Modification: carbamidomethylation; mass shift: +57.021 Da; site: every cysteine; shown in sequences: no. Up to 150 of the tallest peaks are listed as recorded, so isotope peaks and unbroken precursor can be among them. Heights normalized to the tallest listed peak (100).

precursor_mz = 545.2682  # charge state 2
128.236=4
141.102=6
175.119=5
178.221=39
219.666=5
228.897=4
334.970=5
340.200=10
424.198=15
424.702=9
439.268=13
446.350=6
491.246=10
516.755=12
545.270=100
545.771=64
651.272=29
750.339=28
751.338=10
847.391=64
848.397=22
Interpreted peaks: y1 (175.119); b2 (340.200); y7²⁺ (424.198); y7²⁺ 13C (424.702); b3 (439.268); y4 (491.246); prec²⁺ (545.270); prec²⁺ 13C (545.771); y5 (651.272); y6 (750.339); y6 13C (751.338); y7 (847.391); y7 13C (848.397)
Rank 1: K[+114.0429]PVCGVCR
P(correct): 99%
Not ruled out: nothing close
Modifications: a diglycine remnant of ubiquitin on K1
Formula: C43H76N16O13S2
Mass error: -0.1 ppm
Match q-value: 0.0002
Protein: E3 ubiquitin-protein ligase RNF114 (RNF114, Q9Y508)
Position in protein: 61-68
Species: Homo sapiens

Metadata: The sample analysed here came from Homo sapiens. The sample: strain: HEK293T; material: cells; extract: K-ε-GG ubiquitin remnant peptide enrichment. The sample was digested using trypsin. These are HCD spectra acquired on Orbitrap Fusion Lumos.